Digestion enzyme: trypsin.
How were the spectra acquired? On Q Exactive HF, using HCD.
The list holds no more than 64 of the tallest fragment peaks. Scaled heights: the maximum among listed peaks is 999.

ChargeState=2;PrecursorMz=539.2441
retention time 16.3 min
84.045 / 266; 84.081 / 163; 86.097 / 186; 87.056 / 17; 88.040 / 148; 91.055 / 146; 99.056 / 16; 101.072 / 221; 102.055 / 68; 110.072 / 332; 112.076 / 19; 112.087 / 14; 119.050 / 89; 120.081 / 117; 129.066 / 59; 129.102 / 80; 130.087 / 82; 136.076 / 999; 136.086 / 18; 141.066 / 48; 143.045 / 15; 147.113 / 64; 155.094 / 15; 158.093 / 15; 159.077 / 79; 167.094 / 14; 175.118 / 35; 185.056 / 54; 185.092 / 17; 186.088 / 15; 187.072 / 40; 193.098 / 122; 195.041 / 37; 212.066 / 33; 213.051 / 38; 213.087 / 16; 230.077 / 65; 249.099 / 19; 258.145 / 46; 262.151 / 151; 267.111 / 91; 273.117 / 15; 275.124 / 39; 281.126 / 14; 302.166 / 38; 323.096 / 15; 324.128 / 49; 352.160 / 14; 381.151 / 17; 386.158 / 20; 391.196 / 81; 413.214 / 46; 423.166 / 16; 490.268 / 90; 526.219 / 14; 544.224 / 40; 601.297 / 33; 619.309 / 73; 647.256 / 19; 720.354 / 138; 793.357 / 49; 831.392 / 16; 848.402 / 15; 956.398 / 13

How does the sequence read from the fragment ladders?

Precursor at m/z 539.2441 and 2+, hence neutral mass 1076.474 Da.

For the y series, read from the C-terminus and start from water plus a proton (19.018):
y1 175.118: +156.100 = R
y2 262.151: +87.033 = S
y3 391.196: +129.045 = E
y4 490.268: +99.072 = V
y5 619.309: +129.041 = E
y6 720.354: +101.045 = T
y7 848.402: +128.048 = Q
Subtract the last y ion from the whole peptide (MH+): 229.08 = possibly D + N (order not shown)

So far the sequence reads (229.08 Da)QTEVESR, with masses in place of the unread parts.

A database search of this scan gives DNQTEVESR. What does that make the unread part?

DN accounts for the 229.08 gap (calc. 229.070).
Calculated mass 1076.473 Da; observed 1076.474 Da.

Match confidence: 0.99
Assigned peaks:
mz,ion
84.045,imm. E-H2O
87.056,imm. N
88.040,a1
101.072,imm. Q
102.055,imm. E
112.087,imm. R-NH3
158.093,y1-NH3
175.118,y1
212.066,b2-H2O
213.051,b2-NH3
230.077,b2
262.151,y2
352.160,y6-NH3++
391.196,y3
490.268,y4
601.297,y5-H2O
619.309,y5
720.354,y6
831.392,y7-NH3
848.402,y7